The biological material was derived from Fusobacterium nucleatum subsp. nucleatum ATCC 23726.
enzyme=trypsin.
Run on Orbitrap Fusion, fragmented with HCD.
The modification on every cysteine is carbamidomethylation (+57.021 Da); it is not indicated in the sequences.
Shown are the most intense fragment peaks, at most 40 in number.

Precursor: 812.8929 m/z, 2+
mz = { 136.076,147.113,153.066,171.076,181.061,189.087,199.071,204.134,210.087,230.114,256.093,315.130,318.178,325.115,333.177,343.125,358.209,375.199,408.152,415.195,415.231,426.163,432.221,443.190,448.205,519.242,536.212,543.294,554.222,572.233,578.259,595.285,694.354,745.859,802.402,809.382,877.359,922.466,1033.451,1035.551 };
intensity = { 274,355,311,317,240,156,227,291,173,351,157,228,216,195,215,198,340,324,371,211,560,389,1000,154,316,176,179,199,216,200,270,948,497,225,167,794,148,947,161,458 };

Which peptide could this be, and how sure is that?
{"ESGSTQIIDVYGGNGK": "99%"}

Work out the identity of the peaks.
y1 at 147.113; y2 at 204.134; y3 at 318.178; y4 at 375.199; y5 at 432.221; y6 at 595.285; y7 at 694.354; y8 at 809.382; y9 at 922.466; y10 at 1035.551; y5-NH3 at 415.195; y6-NH3 at 578.259; b2-H2O at 199.071; b3-H2O at 256.093; b4-H2O at 343.125; b6-H2O at 572.233; a2 at 189.087; int TQ at 230.114; imm Y at 136.076